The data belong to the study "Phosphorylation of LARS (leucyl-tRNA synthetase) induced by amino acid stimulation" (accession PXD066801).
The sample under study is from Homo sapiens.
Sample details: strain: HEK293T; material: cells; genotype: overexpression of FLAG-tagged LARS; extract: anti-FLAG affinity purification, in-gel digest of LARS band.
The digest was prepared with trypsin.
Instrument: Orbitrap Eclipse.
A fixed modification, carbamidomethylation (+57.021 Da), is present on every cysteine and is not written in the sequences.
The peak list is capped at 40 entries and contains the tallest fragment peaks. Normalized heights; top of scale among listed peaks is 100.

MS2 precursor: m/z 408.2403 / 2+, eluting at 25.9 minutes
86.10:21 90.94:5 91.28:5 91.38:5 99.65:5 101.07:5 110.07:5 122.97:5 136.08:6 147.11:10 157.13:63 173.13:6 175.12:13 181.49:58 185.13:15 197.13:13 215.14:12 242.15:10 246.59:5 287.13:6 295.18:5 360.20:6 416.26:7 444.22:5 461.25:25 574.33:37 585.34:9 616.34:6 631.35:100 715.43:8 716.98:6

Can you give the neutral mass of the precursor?
Neutral mass = 2 × (m/z − 1.00728) = 814.466 Da.

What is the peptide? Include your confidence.
AIGLTGQR (prob. 99%)

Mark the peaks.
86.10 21 immonium L/I
90.94 5 none
91.28 5 none
91.38 5 none
99.65 5 none
101.07 5 immonium Q
110.07 5 none
122.97 5 none
136.08 6 none
147.11 10 none
157.13 63 a2+
173.13 6 none
175.12 13 y1+
181.49 58 none
185.13 15 b2+
197.13 13 internal LT-H2O
215.14 12 internal LT
242.15 10 b3+
246.59 5 none
287.13 6 internal TGQ
295.18 5 none
360.20 6 y3+
416.26 7 none
444.22 5 y4-NH3+
461.25 25 y4+
574.33 37 y5+
585.34 9 none
616.34 6 none
631.35 100 y6+
715.43 8 none
716.98 6 none